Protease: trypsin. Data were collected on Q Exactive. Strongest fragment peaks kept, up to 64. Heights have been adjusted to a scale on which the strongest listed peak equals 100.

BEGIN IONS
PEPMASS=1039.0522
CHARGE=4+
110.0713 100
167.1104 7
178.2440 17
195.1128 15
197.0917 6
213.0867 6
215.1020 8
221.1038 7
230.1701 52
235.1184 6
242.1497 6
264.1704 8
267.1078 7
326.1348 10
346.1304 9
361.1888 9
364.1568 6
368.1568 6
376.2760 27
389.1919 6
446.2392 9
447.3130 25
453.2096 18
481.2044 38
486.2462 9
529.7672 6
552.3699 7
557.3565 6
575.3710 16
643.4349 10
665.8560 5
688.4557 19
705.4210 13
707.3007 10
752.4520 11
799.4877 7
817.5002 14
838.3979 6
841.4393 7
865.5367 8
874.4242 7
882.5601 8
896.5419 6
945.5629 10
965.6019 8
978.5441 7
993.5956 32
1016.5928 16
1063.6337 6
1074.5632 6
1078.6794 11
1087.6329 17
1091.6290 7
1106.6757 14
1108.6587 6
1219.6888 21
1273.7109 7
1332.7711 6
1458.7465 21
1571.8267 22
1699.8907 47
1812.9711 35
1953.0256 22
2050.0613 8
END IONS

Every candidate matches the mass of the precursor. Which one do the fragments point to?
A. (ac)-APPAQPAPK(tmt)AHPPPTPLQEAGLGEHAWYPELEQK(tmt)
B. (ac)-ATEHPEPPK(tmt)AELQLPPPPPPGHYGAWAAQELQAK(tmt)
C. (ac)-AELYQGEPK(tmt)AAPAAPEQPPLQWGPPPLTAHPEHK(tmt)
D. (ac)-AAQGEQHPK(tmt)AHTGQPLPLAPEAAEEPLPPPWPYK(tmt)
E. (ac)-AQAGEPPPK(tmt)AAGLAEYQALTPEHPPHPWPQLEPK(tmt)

Candidate B, (ac)-ATEHPEPPK(tmt)AELQLPPPPPPGHYGAWAAQELQAK(tmt). Tally of matched b and y ions: 2 for A, 18 for B, 1 for C, 2 for D and 1 for E.

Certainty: 99%
Explained peaks: 110.07 is immonium H, 195.11 is PP internal, 197.09 is b_2-H2O, 215.10 is b_2, 230.17 is whole tag, 235.12 is HP internal, 242.15 is LQ internal, 267.11 is EH internal, 326.13 is b_3-H2O, 368.16 is TEH internal, 376.28 is y_1, 389.19 is PPGH internal, 446.24 is PPPPG internal, 447.31 is y_2, 453.21 is a_4, 481.20 is b_4, 486.25 is PPPGH internal, 552.37 is PPK(tmt) internal, 575.37 is y_3, 688.46 is y_4, 707.30 is b_6, 752.45 is PPK(tmt)AE internal, 799.49 is y_5-H2O, 817.50 is y_5, 841.44 is b_13-H2O^2+, 865.54 is PPK(tmt)AEL internal, 896.54 is PK(tmt)AELQ internal, 945.56 is y_6, 1016.59 is y_7, 1087.63 is y_8, 1273.71 is y_9, 1458.75 is b_11, 1571.83 is b_12, 1699.89 is b_13, 1812.97 is b_14, 1953.03 is y_16, 2050.06 is y_17